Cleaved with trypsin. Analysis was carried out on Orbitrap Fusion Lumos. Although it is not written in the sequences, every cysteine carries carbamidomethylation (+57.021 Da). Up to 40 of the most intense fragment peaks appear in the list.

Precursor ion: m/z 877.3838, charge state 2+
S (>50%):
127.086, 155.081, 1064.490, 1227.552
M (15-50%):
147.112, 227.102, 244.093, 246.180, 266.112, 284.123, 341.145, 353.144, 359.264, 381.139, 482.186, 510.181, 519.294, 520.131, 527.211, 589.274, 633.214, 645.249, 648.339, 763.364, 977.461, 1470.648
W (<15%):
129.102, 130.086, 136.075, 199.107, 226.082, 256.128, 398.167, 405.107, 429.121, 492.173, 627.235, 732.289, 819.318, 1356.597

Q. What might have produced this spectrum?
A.
  GPENEYSVDDECLVK (prob. 99%)

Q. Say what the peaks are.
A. 1064.490 is y9, 127.086 is a2, 1227.552 is y10, 155.081 is b2, 227.102 is int(PE), 519.294 is y4, 977.461 is y8, 763.364 is y6, 648.339 is y5, 284.123 is b3, 510.181 is b5-NH3, 246.180 is y2, 381.139 is b4-NH3, 147.112 is y1, 527.211 is b5, 1470.648 is y12, 341.145 is int(PEN), 244.093 is int(EN), 266.112 is b3-H2O, 520.131 is int(DDEC), 359.264 is y3, 1356.597 is y11, 226.082 is int(EN-H2O), 199.107 is int(PE-CO), 130.086 is y1-NH3, 398.167 is b4, 405.107 is int(DEC), 136.075 is immonium Y, 129.102 is y1-H2O, 256.128 is a3

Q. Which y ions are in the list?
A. y1, y2, y3, y4, y5, y6, y8, y9, y10, y11 and y12.

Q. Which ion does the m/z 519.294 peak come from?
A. At m/z 519.294: y4, corresponding to the last 4 residues (CLVK), charge 1+.

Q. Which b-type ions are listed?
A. b2, b3, b4 and b5.